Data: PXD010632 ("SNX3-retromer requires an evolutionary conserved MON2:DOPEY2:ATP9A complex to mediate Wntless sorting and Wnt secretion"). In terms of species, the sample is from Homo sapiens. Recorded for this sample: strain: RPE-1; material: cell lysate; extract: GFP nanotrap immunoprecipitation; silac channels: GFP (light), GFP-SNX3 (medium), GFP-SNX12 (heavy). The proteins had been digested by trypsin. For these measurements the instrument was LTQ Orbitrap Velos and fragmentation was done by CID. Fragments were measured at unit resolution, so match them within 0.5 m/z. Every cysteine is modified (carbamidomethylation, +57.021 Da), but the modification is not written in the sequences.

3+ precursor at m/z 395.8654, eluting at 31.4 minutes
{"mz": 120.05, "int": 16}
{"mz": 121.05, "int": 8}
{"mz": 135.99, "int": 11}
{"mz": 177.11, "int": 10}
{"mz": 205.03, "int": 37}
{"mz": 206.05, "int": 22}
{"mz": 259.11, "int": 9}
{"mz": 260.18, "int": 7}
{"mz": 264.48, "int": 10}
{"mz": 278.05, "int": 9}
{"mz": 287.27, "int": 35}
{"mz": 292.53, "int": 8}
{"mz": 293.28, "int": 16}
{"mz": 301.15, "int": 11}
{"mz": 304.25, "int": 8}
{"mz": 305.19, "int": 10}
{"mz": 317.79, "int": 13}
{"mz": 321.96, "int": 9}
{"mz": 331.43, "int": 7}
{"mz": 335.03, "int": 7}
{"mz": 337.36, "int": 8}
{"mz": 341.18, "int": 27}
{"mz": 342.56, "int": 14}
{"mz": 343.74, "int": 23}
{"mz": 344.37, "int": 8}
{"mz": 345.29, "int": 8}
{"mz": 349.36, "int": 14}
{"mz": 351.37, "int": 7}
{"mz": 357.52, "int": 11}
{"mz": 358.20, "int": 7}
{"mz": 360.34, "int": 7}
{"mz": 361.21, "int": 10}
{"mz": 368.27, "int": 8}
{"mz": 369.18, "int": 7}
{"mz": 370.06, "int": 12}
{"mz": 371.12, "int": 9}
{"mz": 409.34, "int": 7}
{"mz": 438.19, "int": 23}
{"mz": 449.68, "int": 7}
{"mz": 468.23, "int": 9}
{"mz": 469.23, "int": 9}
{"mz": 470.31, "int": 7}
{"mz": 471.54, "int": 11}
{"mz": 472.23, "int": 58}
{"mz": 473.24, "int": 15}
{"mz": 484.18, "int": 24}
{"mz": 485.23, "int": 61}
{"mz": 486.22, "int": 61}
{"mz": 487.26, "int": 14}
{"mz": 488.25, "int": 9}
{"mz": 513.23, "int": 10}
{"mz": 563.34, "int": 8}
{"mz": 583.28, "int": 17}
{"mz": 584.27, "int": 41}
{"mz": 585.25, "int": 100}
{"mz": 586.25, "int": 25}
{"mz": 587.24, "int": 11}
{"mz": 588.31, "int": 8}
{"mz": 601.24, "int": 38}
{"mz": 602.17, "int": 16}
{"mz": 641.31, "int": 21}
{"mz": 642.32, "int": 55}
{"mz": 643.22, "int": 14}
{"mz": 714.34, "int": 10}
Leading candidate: VDEEQMK(+8)YK(+8) (confidence 90%)
Modifications: a heavy SILAC label on K7 and a heavy SILAC label on K9 | Calculated monoisotopic mass: 1184.5718 Da | Cleavages seen: 1 of 8 | Protein's organism: Homo sapiens | Observed mass: 1184.574 Da | Order not fixed by the main ion series: V1-Q5, M6-K9
Peak labels: 585.25 y4, 293.28 y4^2, 601.24 b5, 301.15 b5^2 or y2-NH3, 135.99 Imm-Y, 586.25 y4 M+1, 602.17 b5 M+1